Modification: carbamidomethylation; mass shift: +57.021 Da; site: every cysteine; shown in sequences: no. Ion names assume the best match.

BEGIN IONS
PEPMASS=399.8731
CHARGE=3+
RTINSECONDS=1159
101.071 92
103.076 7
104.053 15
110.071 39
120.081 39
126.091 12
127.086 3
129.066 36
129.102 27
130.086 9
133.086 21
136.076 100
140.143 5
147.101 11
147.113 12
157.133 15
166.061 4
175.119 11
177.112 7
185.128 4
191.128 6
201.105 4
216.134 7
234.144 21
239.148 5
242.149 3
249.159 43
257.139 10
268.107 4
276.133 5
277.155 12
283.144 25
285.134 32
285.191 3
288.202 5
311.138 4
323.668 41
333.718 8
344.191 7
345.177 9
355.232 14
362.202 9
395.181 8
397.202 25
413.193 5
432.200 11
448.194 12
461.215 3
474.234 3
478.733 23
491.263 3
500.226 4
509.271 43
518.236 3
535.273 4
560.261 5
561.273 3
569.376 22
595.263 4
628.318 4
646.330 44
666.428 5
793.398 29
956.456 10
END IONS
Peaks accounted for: 147.11 y1 +K; 234.14 y2 +S; 362.20 y3 +Q; 509.27 y4 +F; 646.33 y5 +H; 323.67 y5 2+; 793.40 y6 +F; 397.20 y6 2+; 956.46 y7 +Y; 478.73 y7 2+; 535.27 y8 2+ +L; 129.07 b2 +GA; 242.15 b3 +L; 345.18 b6 2+ +YFH; 129.10 y1-H2O; 130.09 y1-NH3; 216.13 y2-H2O; 344.19 y3-H2O; 491.26 y4-H2O; 628.32 y5-H2O; 101.07 a2; 157.13 int. AL-CO; 185.13 int. AL; 249.16 int. LY-CO; 257.14 int. FH-CO; 276.13 int. FQ; 277.16 int. LY; 283.14 int. YF-CO; 285.13 int. FH; 311.14 int. YF; 413.19 int. HFQ; 432.20 int. FHF; 448.19 int. YFH; 500.23 int. HFQS; 560.26 int. FHFQ; 595.26 int. YFHF; 110.07 H immonium; 120.08 F immonium; 136.08 Y immonium
Leading candidate: GALYFHFQSK, probability 99%
Formula: C58H80N14O14
Precursor mass error: -0.3 ppm
Share of listed intensity explained: 81%
Protein: Gamma-butyrolactone binding protein (scbR, Q7AKF1)
Residues: 44-53
Measured neutral mass: 1196.597 Da
Residues the ladder does not order: G1-A2

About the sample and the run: Biological source: Streptomyces coelicolor. The study maps lysine acetylation and succinylation in Streptomyces coelicolor and tests how deleting the sirtuin-type deacylases CobB1 and CobB2 changes them. Wild type was profiled for the acetylome, and wild type, ∆SccobB1 and ∆SccobB2 were quantified in three biological replicates after antibody enrichment of acetylated or succinylated peptides. The sample: strain: M145; material: mycelium cells; medium: TSB with 50 mM glucose; time: log phase, 2 days. Cleavage enzyme: trypsin. Precursors were fragmented using HCD; instrument: Q Exactive HF-X.